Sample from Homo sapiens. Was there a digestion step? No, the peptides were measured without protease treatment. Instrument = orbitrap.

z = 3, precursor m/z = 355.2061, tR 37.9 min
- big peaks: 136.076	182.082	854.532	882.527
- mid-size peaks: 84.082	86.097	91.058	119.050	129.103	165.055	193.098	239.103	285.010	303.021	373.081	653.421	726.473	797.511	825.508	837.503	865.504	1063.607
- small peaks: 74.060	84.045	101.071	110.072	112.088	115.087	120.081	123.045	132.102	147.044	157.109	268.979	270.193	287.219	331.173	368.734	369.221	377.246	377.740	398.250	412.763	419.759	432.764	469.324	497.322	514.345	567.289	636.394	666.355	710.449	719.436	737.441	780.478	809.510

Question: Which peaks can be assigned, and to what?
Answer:
- y1, 182.082
- y2, 239.103
- y5, 567.289
- y6, 666.355
- b2, 270.193
- b3, 398.250
- b4, 497.322
- b5, 653.421
- b6 2+, 377.740
- b7, 825.508
- b8, 882.527
- b5-NH3, 636.394
- b6-NH3, 737.441
- b6-H2O 2+, 368.734
- b6-NH3 2+, 369.221
- b8-NH3, 865.504
- b8-H2O 2+, 432.764
- a4, 469.324
- a7, 797.511
- a8, 854.532
- parent, 1063.607
- T immonium, 74.060
- Q-NH3 immonium, 84.045
- L/I immonium, 86.097
- Q immonium, 101.071
- R-NH3 immonium, 112.088
- Y immonium, 136.076

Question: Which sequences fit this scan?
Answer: RLQVRTAGY
Match confidence: near certain

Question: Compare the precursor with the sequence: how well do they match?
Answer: A theoretical m/z of 355.2051 puts the error at +2.9 ppm.